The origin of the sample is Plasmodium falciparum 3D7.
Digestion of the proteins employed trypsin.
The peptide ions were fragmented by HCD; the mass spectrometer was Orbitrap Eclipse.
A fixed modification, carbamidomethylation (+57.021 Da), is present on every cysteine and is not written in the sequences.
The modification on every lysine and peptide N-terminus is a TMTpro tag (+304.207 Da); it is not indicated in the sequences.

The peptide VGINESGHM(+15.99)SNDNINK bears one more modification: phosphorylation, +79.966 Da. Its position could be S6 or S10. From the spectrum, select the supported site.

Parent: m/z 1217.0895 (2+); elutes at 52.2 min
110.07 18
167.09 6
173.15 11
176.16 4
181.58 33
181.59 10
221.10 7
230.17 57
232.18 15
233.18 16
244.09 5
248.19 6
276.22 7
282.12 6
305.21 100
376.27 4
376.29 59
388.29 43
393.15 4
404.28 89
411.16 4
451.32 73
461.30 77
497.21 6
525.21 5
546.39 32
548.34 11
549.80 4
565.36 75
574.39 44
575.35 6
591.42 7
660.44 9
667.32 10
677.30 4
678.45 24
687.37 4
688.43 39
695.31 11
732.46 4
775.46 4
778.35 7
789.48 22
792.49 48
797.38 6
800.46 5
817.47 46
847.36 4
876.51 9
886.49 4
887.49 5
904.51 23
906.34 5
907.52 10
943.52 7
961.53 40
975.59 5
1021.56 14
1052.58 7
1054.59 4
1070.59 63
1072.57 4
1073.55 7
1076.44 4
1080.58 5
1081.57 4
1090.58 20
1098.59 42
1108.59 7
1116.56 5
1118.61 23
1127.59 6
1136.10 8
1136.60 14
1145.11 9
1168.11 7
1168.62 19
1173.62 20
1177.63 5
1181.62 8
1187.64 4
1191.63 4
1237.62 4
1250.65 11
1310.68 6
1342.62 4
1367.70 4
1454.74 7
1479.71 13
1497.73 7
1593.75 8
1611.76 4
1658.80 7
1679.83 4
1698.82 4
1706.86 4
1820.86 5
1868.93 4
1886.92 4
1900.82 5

The peptide is VGINESGHM(+15.99)S(+79.97)NDNINK; the site is S10. Evidence: b6 at 904.51, b7 at 961.53 and b8 at 1098.59. Fits S10. Does not fit S6.

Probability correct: 99%
Ion assignments:
451.32 → y1 +K
565.36 → y2 +N
678.45 → y3 +I
792.49 → y4 +N
907.52 → y5 +D
1021.56 → y6 +N
404.28 → b1 +V
461.30 → b2 +G
574.39 → b3 +I
688.43 → b4 +N
817.47 → b5 +E
904.51 → b6 +S
961.53 → b7 +G
1098.59 → b8 +H
549.80 → b8 2+
548.34 → y2-NH3
660.44 → y3-H2O
775.46 → y4-NH3
1090.58 → y7-H3PO4
1237.62 → y8-H3PO4
886.49 → b6-H2O
887.49 → b6-NH3
943.52 → b7-H2O
1080.58 → b8-H2O
1081.57 → b8-NH3
1181.62 → b9-CH4SO
376.29 → a1
546.39 → a3
789.48 → a5
876.51 → a6
1070.59 → a8
1168.11 → p-H3PO4 2+
244.09 → int. NE
282.12 → int. SGH
411.16 → int. ESGH
110.07 → imm(H)
305.21 → cleaved tag
1168.62 → p-H3PO4 2+ 13C